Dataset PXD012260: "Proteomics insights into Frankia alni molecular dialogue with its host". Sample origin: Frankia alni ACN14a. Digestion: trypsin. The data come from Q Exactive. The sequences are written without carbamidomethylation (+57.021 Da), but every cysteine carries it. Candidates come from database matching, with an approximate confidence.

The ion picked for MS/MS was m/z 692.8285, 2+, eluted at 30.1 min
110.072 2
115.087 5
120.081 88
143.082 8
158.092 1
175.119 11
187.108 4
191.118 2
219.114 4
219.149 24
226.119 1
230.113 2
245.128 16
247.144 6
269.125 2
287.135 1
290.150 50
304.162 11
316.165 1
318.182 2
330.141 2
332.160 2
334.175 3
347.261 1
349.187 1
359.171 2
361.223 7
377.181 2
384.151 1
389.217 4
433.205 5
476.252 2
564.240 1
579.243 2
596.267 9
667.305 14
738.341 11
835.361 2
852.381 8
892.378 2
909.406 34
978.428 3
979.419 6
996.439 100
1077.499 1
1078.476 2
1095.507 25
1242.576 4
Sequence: AAFVSGNAAYEER, 0.99
Chemical formula: C60H89N17O21; Monoisotopic mass: 1383.6419 Da; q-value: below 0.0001; Measured neutral mass: 1383.642 Da
Fragment matches: 115.087 is a2 | 120.081 is immonium F | 143.082 is b2 | 158.092 is y1-NH3 | 175.119 is y1 | 187.108 is int(VS) | 191.118 is int(AF-CO) | 219.114 is int(AF) | 219.149 is int(FV-CO) | 247.144 is int(FV) | 287.135 is y2-NH3 | 290.150 is b3 | 304.162 is y2 | 316.165 is int(FVS-H2O) | 318.182 is int(AFV) | 330.141 is int(SGNA) | 334.175 is int(FVS) | 361.223 is a4 | 389.217 is b4 | 433.205 is y3 | 476.252 is b5 | 579.243 is y4-NH3 | 596.267 is y4 | 667.305 is y5 | 738.341 is y6 | 835.361 is y7-NH3 | 852.381 is y7 | 892.378 is y8-NH3 | 909.406 is y8 | 978.428 is y9-H2O | 979.419 is y9-NH3 | 996.439 is y9 | 1077.499 is y10-H2O | 1078.476 is y10-NH3 | 1095.507 is y10 | 1242.576 is y11